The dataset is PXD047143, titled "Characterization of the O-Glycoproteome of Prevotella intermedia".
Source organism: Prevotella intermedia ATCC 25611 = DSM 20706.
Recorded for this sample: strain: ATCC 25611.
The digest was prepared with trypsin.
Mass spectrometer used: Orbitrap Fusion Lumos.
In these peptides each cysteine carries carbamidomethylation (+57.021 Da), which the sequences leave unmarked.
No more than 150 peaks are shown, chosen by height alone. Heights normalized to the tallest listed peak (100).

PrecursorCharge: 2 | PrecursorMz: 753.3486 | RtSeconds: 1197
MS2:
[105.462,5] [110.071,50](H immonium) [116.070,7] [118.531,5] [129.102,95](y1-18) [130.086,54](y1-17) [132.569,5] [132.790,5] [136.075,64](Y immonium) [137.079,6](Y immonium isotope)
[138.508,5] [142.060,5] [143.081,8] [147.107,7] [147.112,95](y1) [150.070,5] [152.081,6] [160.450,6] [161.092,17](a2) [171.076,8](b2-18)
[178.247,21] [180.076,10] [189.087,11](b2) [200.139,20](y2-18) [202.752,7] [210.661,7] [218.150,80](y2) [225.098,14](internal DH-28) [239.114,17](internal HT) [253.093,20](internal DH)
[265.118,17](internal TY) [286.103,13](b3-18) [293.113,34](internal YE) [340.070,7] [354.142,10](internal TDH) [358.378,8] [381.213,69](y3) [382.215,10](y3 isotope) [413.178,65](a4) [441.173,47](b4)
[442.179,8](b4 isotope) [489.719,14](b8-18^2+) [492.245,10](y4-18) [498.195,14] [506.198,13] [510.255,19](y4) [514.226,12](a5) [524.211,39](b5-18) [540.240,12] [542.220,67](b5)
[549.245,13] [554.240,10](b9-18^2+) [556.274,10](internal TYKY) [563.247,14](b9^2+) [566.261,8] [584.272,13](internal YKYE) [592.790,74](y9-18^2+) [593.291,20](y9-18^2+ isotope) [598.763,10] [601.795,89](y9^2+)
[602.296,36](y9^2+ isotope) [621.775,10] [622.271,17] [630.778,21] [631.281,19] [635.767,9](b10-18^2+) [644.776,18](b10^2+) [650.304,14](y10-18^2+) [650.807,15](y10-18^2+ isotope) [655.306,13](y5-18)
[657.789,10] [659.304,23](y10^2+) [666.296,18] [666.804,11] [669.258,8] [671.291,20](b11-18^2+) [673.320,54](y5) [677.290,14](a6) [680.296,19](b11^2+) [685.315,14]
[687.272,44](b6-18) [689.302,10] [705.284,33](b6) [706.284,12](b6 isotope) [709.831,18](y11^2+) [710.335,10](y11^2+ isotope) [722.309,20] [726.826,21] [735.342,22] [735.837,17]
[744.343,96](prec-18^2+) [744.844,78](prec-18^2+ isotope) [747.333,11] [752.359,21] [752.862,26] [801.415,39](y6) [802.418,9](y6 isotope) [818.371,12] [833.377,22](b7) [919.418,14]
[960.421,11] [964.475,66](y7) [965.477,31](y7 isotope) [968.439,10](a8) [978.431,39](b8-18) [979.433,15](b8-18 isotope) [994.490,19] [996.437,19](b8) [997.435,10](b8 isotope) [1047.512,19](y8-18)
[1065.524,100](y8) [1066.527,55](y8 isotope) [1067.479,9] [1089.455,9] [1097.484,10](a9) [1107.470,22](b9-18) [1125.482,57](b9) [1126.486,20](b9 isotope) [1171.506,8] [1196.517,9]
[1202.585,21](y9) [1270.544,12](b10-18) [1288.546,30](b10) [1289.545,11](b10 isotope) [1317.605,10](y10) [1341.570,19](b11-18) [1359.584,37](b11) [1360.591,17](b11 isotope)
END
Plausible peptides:
#1 STDHTYKYEYAK (almost certain)
PTMs: none
Molecular formula: C68H96N16O23
Theoretical neutral mass: 1504.6834 Da
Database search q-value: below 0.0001
Observed mass: 1504.683 Da
Order not fixed by the main ion series: none